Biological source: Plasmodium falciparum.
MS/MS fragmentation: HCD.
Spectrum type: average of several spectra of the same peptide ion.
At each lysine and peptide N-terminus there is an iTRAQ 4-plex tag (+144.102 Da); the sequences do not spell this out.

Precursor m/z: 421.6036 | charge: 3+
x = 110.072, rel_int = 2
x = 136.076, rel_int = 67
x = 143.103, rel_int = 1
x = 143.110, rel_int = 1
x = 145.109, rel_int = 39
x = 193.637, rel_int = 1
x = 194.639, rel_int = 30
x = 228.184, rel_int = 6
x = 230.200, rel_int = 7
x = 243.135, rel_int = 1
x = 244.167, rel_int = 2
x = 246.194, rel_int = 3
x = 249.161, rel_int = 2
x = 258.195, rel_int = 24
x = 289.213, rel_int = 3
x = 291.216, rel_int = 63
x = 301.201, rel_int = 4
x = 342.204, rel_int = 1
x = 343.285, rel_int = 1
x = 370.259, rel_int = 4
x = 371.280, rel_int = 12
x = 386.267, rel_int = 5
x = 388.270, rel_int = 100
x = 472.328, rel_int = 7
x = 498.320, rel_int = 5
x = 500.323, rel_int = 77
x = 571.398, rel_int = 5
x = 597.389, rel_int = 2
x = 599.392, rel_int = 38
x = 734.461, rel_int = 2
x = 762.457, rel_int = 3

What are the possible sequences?
#1 IIEVYIPK | 99%

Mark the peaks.
- y1, 291.216
- y2, 388.270
- y2²⁺, 194.639
- b1, 258.195
- b2, 371.280
- b3, 500.323
- b4, 599.392
- b5, 762.457
- y2-H2O, 370.259
- a1, 230.200
- a2, 343.285
- a3, 472.328
- a4, 571.398
- a5, 734.461
- internal IE, 243.135
- internal IEV, 342.204
- imm Y, 136.076
- whole tag, 145.109

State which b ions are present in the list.
b1, b2, b3, b4 and b5.